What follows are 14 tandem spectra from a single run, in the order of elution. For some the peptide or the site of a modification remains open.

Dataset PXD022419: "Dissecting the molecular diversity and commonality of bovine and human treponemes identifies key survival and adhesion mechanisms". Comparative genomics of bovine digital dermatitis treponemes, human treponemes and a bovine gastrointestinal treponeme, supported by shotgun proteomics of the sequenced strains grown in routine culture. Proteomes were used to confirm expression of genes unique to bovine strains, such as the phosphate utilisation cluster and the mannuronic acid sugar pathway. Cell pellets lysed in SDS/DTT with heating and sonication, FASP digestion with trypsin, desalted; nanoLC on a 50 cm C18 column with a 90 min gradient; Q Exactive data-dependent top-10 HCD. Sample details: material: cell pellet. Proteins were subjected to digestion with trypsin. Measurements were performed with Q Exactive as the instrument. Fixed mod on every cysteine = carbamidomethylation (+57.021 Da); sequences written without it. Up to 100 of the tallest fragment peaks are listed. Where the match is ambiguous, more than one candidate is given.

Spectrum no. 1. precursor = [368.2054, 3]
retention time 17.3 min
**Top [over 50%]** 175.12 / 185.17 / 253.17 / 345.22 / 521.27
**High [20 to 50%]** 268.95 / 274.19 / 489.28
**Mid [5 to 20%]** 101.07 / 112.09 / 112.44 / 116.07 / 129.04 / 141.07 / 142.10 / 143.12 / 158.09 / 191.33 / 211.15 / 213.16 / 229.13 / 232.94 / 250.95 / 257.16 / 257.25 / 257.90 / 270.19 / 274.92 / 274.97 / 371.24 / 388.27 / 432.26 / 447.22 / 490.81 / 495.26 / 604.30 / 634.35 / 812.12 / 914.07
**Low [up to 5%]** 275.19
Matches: {"IRTQDGSAVR": "confident"}
Elemental formula: C44H79N17O16
Error: +4.8 ppm
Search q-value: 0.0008
Observed mass: 1101.594 Da
Labelled peaks: 175.12 y1+ | 274.19 y2+ | 345.22 y3+ | 432.26 y4+ | 489.28 y5+ | 604.30 y6+ | 495.26 y9++ | 270.19 b2+ | 371.24 b3+ | 158.09 y1-NH3+ | 257.16 y2-NH3+ | 253.17 b2-NH3+ | 101.07 imm(Q) | 112.09 imm(R-NH3)

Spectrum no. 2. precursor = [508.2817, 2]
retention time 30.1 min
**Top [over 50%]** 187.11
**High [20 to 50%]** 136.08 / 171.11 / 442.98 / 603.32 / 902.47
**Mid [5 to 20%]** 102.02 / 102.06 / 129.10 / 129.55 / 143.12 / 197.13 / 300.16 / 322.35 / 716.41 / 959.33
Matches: {"IGELTAANAR": "fairly confident"}
Elemental formula: C42H74N14O15
Error: +3.0 ppm
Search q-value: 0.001
Observed mass: 1014.549 Da
Labelled peaks: 603.32 y6+ | 716.41 y7+ | 902.47 y9+ | 171.11 b2+ | 300.16 b3+ | 143.12 a2+ | 102.06 imm(E)

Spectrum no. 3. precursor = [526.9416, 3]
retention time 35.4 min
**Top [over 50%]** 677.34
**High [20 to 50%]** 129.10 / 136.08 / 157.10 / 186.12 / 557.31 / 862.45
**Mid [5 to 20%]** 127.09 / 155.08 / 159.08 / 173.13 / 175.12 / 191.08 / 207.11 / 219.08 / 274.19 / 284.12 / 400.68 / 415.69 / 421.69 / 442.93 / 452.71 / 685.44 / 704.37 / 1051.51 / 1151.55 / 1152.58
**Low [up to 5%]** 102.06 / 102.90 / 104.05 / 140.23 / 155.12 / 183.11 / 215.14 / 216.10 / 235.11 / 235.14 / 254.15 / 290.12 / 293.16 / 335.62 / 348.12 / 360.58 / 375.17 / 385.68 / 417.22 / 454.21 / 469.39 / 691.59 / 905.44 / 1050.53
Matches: {"VGASITGMGKPYNAGR": "fairly confident"}
Elemental formula: C67H111N21O21S
Error: +2.9 ppm
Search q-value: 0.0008
Observed mass: 1577.803 Da
Labelled peaks: 175.12 y1+ | 417.22 y4+ | 677.34 y6+ | 862.45 y8+ | 1151.55 y11+ | 157.10 b2+ | 129.10 a2+ | 159.08 int AS | 186.12 int GK | 215.14 int IT | 216.10 int GAS | 290.12 int TGM | 375.17 int PYN | 104.05 imm(M) | 136.08 imm(Y)

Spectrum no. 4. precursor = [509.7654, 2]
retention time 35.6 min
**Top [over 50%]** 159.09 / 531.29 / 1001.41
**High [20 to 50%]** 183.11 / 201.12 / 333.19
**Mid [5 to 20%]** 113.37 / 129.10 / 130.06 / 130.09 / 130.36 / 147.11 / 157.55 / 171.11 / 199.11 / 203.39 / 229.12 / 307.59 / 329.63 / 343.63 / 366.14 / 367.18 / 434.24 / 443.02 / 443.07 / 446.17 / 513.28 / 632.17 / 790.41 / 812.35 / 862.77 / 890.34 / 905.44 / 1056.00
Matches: {"IDGTTPTWK": "confident"}
Elemental formula: C46H71N11O15
Error: +3.1 ppm
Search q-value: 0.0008
Observed mass: 1017.516 Da
Labelled peaks: 147.11 y1+ | 333.19 y2+ | 434.24 y3+ | 531.29 y4+ | 790.41 y7+ | 905.44 y8+ | 229.12 b2+ | 129.10 y1-H2O+ | 130.09 y1-NH3+ | 513.28 y4-H2O+ | 201.12 a2+ | 171.11 int TP-CO | 199.11 int TP | 159.09 imm(W)

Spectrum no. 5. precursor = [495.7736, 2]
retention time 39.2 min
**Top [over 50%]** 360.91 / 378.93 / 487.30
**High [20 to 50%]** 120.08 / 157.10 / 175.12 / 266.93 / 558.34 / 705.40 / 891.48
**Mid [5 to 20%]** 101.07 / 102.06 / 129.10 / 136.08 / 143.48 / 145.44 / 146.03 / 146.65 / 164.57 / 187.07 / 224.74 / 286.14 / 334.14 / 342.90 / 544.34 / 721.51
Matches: {"VGEFAAQIR": "confident"}
Elemental formula: C44H71N13O13
Error: +3.2 ppm
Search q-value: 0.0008
Observed mass: 989.533 Da
Labelled peaks: 175.12 y1+ | 487.30 y4+ | 558.34 y5+ | 705.40 y6+ | 891.48 y8+ | 157.10 b2+ | 286.14 b3+ | 129.10 a2+ | 187.07 int GE | 334.14 int GEF | 101.07 imm(Q) | 102.06 imm(E) | 120.08 imm(F)

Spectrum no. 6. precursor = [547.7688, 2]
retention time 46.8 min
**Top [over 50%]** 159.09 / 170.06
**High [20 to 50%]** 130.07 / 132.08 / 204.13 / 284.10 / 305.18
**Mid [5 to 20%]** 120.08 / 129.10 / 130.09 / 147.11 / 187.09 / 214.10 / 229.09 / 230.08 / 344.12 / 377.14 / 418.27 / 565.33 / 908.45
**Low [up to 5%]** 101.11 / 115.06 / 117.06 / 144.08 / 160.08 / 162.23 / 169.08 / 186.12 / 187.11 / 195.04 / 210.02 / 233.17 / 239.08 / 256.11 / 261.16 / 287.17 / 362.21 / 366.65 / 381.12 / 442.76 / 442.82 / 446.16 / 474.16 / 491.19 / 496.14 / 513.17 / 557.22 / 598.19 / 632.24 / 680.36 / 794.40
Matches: {"WNNDFITGK": "confident"}
Elemental formula: C50H71N13O15
Error: +3.5 ppm
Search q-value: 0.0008
Observed mass: 1093.523 Da
Labelled peaks: 147.11 y1+ | 204.13 y2+ | 305.18 y3+ | 418.27 y4+ | 565.33 y5+ | 680.36 y6+ | 794.40 y7+ | 908.45 y8+ | 129.10 y1-H2O+ | 130.09 y1-NH3+ | 186.12 y2-H2O+ | 187.11 y2-NH3+ | 287.17 y3-H2O+ | 284.10 b2-NH3+ | 513.17 b4-NH3+ | 229.09 int NN | 230.08 int ND | 233.17 int FI-CO | 261.16 int FI | 344.12 int NND | 362.21 int FIT | 377.14 int NDF | 491.19 int NNDF | 101.11 imm(K) | 120.08 imm(F) | 159.09 imm(W)

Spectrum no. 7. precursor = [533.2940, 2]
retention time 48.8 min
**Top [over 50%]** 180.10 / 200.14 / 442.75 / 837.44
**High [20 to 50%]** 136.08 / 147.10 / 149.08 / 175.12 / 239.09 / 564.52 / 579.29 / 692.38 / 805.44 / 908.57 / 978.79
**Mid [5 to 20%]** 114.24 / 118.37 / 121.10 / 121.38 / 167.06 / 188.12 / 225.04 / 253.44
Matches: {"LM[+15.9949]LIGYSPR": "confident"}
Elemental formula: C48H80N12O13S
Error: +4.3 ppm
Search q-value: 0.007
Observed mass: 1064.573 Da
Labelled peaks: 175.12 y1+ | 579.29 y5+ | 692.38 y6+ | 805.44 y7+ | 136.08 imm(Y)

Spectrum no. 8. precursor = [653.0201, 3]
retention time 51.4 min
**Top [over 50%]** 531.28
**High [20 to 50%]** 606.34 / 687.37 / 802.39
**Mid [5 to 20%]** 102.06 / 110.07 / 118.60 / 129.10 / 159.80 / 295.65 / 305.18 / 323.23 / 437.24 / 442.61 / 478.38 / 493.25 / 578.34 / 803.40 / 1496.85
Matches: {"LGANHIPPLEIDGVPEGTK": "fairly confident"}
Elemental formula: C87H141N23O28
Error: +3.5 ppm
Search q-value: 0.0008
Observed mass: 1956.038 Da
Labelled peaks: 305.18 y3+ | 531.28 y5+ | 687.37 y7+ | 802.39 y8+ | 493.25 b5+ | 606.34 b6+ | 578.34 b11++ | 129.10 y1-H2O+ | 437.24 int PPLE | 102.06 imm(E) | 110.07 imm(H)

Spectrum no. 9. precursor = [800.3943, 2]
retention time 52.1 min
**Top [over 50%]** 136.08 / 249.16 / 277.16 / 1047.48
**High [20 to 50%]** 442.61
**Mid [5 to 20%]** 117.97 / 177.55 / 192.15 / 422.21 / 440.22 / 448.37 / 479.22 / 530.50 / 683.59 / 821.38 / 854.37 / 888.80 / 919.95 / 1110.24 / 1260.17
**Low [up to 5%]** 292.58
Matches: {"YIYIPEYSNPANR": "fairly confident"}
Elemental formula: C74H106N18O22
Error: +0.7 ppm
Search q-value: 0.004
Observed mass: 1598.774 Da
Labelled peaks: 821.38 y7+ | 1047.48 y9+ | 277.16 b2+ | 440.22 b3+ | 422.21 b3-H2O+ | 249.16 a2+ | 136.08 imm(Y)

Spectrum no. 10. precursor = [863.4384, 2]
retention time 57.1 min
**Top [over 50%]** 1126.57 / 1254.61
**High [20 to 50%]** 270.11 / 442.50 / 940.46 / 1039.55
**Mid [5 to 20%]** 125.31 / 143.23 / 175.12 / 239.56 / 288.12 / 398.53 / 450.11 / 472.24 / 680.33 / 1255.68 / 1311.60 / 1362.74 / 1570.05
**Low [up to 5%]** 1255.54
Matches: {"ADTALQSVFITSETSR": "fairly confident"}
Elemental formula: C73H120N20O28
Error: +2.4 ppm
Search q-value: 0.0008
Observed mass: 1724.862 Da
Labelled peaks: 175.12 y1+ | 680.33 y6+ | 940.46 y8+ | 1039.55 y9+ | 1126.57 y10+ | 1254.61 y11+ | 288.12 b3+ | 472.24 b5+ | 270.11 b3-H2O+

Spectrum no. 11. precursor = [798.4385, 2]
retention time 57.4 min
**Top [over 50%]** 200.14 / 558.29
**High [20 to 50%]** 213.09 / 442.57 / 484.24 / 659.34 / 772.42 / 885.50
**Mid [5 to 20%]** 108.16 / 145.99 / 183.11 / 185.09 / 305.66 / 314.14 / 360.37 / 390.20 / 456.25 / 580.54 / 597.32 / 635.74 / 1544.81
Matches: {"NLPDTGLILTPAADGK": "fairly confident"}
Elemental formula: C70H118N18O24
Error: +3.6 ppm
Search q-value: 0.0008
Observed mass: 1594.862 Da
Labelled peaks: 390.20 y4+ | 558.29 y6+ | 659.34 y7+ | 772.42 y8+ | 885.50 y9+ | 200.14 a2+ | 185.09 int PD-CO | 213.09 int PD | 314.14 int PDT | 484.24 int PDTGL | 597.32 int PDTGLI

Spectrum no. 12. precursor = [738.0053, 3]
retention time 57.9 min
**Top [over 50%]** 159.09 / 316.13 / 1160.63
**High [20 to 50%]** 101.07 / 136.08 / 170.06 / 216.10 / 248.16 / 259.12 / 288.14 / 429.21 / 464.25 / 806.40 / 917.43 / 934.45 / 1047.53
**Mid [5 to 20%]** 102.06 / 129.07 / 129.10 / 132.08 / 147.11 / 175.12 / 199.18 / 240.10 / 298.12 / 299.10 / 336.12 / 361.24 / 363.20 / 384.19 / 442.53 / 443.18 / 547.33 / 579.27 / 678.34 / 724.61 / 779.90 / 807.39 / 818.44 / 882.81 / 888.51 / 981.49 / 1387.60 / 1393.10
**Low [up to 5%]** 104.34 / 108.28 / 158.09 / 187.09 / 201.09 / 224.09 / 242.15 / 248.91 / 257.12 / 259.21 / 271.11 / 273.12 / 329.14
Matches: {"WQGSDNTNAEQYGDVWLTK": "fairly confident"}
Elemental formula: C97H138N26O34
Error: +3.2 ppm
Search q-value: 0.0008
Observed mass: 2210.994 Da
Labelled peaks: 147.11 y1+ | 248.16 y2+ | 361.24 y3+ | 547.33 y4+ | 818.44 y7+ | 129.10 y1-H2O+ | 298.12 b2-NH3+ | 273.12 int QGS | 329.14 int AEQ | 336.12 int YGD | 101.07 imm(Q) | 102.06 imm(E) | 136.08 imm(Y) | 159.09 imm(W)
Likely co-fragmented peptide: WELLQQVDTSTR/2 at m/z 738.38, with 175.12 y1+ | 316.13 b2+ | 363.20 y3+ | 429.21 b3+ | 464.25 y4+ | 678.34 y6+ | 806.40 y7+ | 1160.63 y10+

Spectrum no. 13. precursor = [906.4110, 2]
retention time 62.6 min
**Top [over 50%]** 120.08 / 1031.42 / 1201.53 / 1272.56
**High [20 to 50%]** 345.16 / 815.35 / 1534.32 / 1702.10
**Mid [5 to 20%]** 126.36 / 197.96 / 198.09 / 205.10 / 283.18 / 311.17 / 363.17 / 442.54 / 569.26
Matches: {"FGGTIAGLTDM[+15.9949]YSCFR": "tentative"}
Observed mass: 1810.807 Da
Labelled peaks: 569.26 y4+ | 205.10 b2+ | 363.17 b4+ | 815.35 y6-CH4SO+ | 1031.42 y8-CH4SO+ | 1201.53 y10-CH4SO+ | 345.16 b4-H2O+ | 120.08 imm(F)

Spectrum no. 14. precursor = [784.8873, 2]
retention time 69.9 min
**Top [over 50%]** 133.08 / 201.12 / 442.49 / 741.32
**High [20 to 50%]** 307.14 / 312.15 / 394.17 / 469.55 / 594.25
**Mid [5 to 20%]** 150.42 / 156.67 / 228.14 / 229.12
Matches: {"DLTASLNIFAESCK": "fairly confident"}
Elemental formula: C67H109N17O24S
Error: +3.1 ppm
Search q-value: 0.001
Observed mass: 1567.760 Da
Labelled peaks: 307.14 y2+ | 394.17 y3+ | 594.25 y5+ | 741.32 y6+ | 229.12 b2+ | 312.15 b3-H2O+ | 201.12 a2+ | 228.14 int LN